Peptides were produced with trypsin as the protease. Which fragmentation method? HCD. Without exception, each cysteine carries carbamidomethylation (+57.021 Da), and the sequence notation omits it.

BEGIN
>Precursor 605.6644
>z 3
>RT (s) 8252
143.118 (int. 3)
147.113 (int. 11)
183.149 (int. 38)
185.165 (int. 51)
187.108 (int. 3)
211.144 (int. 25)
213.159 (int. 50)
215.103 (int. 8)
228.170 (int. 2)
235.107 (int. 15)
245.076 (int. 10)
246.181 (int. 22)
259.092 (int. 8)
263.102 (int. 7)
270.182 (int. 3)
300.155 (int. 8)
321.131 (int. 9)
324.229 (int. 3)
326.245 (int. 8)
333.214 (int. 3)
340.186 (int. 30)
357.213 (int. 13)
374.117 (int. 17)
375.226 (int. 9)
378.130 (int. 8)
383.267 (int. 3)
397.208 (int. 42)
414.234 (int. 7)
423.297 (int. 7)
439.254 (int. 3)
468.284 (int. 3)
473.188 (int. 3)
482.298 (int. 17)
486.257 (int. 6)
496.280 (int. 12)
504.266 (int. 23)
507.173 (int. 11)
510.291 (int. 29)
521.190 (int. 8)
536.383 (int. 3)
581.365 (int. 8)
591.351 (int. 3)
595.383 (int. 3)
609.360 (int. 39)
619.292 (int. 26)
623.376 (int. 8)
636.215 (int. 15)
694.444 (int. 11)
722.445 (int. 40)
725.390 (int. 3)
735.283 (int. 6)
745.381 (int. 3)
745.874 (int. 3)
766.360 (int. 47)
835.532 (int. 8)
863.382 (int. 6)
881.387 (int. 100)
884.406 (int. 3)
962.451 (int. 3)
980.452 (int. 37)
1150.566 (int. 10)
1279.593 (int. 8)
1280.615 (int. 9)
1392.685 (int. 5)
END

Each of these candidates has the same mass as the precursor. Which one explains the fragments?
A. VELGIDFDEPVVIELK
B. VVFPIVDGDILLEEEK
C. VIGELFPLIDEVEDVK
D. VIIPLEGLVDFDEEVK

D

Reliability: 99%
Peak annotations:
- 881.39: y7
- 185.17: a2
- 213.16: b2
- 766.36: y6
- 397.21: internal-PLEG
- 722.45: b7
- 609.36: internal-PLEGLV
- 183.15: internal-IP-CO
- 980.45: y8
- 340.19: internal-PLE
- 510.29: internal-PLEGL
- 619.29: y5
- 211.14: internal-IP
- 504.27: y4
- 246.18: y2
- 374.12: internal-DEE
- 235.11: internal-DF-CO
- 357.21: y3-H2O
- 507.17: internal-DFDE
- 147.11: y1
- 1150.57: y10
- 245.08: internal-DE
- 375.23: y3
- 300.16: internal-LEG
- 326.25: b3
- 215.10: internal-VD
- 521.19: internal-FDEE
- 835.53: b8
- 259.09: internal-EE
- 1279.59: y11
- 378.13: internal-DFD
- 263.10: internal-DF
- 423.30: b4
- 486.26: y4-H2O
- 863.38: y7-H2O
- 1392.69: y12
- 745.38: y13++
- 187.11: internal-VD-CO
- 270.18: internal-GLV
- 473.19: internal-DEEV
- 962.45: y8-H2O
- 324.23: internal-IIP
- 536.38: b5
- 228.17: y2-H2O